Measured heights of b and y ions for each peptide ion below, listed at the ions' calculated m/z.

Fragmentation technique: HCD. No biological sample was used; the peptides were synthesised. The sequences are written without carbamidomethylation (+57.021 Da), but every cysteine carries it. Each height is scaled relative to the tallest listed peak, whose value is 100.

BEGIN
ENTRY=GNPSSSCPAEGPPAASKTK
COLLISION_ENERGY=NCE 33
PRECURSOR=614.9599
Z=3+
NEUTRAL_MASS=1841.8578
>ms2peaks
147.113	3% = y1
172.072	39% = b2
248.160	11% = y2
269.124	2% = b3
351.711	12% = y7 2+
356.156	3% = b4
376.255	5% = y3
400.237	74% = y8 2+
428.748	29% = y9 2+
463.287	14% = y4
493.269	9% = y10 2+
528.788	2% = y11 2+
534.325	16% = y5
577.314	50% = y12 2+
605.362	13% = y6
657.330	19% = y13 2+
690.251	3% = b7
700.846	8% = y14 2+
702.414	100% = y7
744.362	23% = y15 2+
787.878	27% = y16 2+
799.467	56% = y8
836.404	65% = y17 2+
856.489	76% = y9
985.531	33% = y10
1056.568	9% = y11
1153.621	40% = y12
1313.652	3% = y13
END

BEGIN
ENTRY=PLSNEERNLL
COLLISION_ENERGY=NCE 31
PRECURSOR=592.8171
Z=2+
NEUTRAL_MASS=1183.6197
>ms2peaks
132.102	7% = y1
211.144	33% = b2
245.186	2% = y2
298.176	9% = b3
387.211	1% = y6 2+
412.219	3% = b4
413.706	2% = b7 2+
470.728	21% = b8 2+
515.330	5% = y4
527.270	20% = b9 2+
541.262	3% = b5
544.291	2% = y9 2+
644.373	11% = y5
773.415	8% = y6
887.458	18% = y7
940.448	6% = b8
974.490	100% = y8
1053.532	2% = b9
1087.574	28% = y9
END

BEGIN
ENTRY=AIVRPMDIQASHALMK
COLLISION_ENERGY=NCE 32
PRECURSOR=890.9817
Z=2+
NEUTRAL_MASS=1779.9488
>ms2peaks
147.113	9% = y1
185.128	5% = b2
278.153	8% = y2
284.197	1% = b3
391.237	10% = y3
440.298	7% = b4
448.755	2% = b8 2+
462.274	14% = y4
512.784	7% = b9 2+
548.303	8% = b10 2+
591.819	3% = b11 2+
599.333	6% = y5
660.348	54% = b12 2+
668.391	2% = b6
671.336	1% = y12 2+
686.365	4% = y6
695.867	100% = b13 2+
752.409	55% = b14 2+
757.403	3% = y7
783.418	26% = b7
798.921	1% = y14 2+
817.929	16% = b15 2+
885.461	1% = y8
896.502	6% = b8
998.545	6% = y9
1024.561	9% = b9
1095.598	13% = b10
1113.572	2% = y10
1182.630	42% = b11
1319.689	9% = b12
1341.665	6% = y12
1390.726	6% = b13
1503.810	2% = b14
END

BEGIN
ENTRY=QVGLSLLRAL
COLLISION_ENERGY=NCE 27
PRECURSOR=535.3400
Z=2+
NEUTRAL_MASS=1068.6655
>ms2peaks
203.139	2% = y2
228.134	25% = b2
285.156	8% = b3
359.240	15% = y3
398.240	5% = b4
469.793	2% = b9 2+
472.324	32% = y4
585.408	27% = y5
672.440	95% = y6
785.524	8% = y7
842.546	100% = y8
941.614	5% = y9
END

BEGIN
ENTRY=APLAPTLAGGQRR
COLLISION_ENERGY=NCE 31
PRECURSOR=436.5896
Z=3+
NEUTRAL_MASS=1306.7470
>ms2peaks
169.097	19% = b2
175.119	7% = y1
282.181	19% = b3
322.683	1% = y6 2+
353.218	6% = b4
379.225	3% = y7 2+
429.749	5% = y8 2+
478.275	100% = y9 2+
513.794	83% = y10 2+
570.336	66% = y11 2+
573.322	2% = y5
618.862	10% = y12 2+
644.359	2% = y6
END

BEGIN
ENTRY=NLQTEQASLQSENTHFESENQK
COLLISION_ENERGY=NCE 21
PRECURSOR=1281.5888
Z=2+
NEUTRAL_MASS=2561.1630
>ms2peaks
356.193	30% = b3
389.214	40% = y3
586.283	50% = b5
605.289	70% = y5
714.342	30% = b6
734.332	70% = y6
785.379	70% = b7
872.411	30% = b8
881.400	70% = y7
988.951	60% = y17 2+
1018.459	70% = y8
1103.996	40% = y19 2+
1113.553	50% = b10
1119.506	30% = y9
1168.025	50% = y20 2+
1208.536	60% = b21 2+
1233.549	70% = y10
1449.624	100% = y12
1577.683	80% = y13
1681.778	40% = b15
1690.767	40% = y14
1777.799	50% = y15
END